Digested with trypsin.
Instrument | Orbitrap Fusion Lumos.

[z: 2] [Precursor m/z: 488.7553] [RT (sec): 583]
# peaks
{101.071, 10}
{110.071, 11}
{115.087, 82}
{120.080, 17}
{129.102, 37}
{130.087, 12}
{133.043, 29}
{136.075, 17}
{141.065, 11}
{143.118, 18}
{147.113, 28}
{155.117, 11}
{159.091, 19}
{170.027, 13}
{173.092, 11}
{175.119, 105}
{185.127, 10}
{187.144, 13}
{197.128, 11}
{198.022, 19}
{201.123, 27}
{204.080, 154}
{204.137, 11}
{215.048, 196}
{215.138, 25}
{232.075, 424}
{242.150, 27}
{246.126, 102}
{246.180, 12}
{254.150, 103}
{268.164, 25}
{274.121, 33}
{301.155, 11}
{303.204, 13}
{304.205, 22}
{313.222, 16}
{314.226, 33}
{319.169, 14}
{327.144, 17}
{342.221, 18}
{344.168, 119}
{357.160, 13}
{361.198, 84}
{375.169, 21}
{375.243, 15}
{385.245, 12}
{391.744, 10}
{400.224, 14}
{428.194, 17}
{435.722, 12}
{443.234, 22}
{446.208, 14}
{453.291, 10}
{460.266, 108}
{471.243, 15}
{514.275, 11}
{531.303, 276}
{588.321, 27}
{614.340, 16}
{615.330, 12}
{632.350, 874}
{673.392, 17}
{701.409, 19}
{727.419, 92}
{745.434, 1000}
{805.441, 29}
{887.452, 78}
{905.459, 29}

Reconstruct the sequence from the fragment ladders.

Charge 2+ and m/z 488.7553 put the neutral mass of the precursor at 975.496 Da.

y series, read from the C-terminus, starting from water plus a proton (19.018):
y1 175.119: +156.101 = R
y2 361.198: +186.079 = W
y3 460.266: +99.068 = V
y4 531.303: +71.037 = A
y5 632.350: +101.047 = T
y6 745.434: +113.084 = L/I
y7 905.459: +160.025 = C(+57.02)
Going from the last y ion to the whole peptide (MH+): 71.04 = A

b-ion series, N-terminus onward, starting at 1.007 (a proton):
b2 232.075: +231.068 = a gap (could be A + C(+57.02), in either order)
b4 446.208: +214.133 = a gap (could be L/I + T, in either order)

Matched peptide: AC[Carbamidomethyl]LTAVWR. Calculated mass: 975.496 Da. The ladders do not distinguish L from I.

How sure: very strong
Marked peaks: imm. C(cam) 133.043; imm. W 159.091; int. TA 173.092; y1 175.119; int. LT-CO 187.144; int. LT-H2O 197.128; a2 204.080; int. LT 215.138; b2 232.075; int. C[Carbamidomethyl]L-CO 246.126; int. C[Carbamidomethyl]L 274.121; b3-H2O 327.144; y2-NH3 344.168; int. C[Carbamidomethyl]LT-H2O 357.160; y2 361.198; int. C[Carbamidomethyl]LT 375.169; int. LTAV 385.245; b4-H2O 428.194; b4 446.208; y3 460.266; y4-NH3 514.275; y4 531.303; y5-H2O 614.340; y5 632.350; y6-H2O 727.419; y6 745.434; y7-H2O 887.452; y7 905.459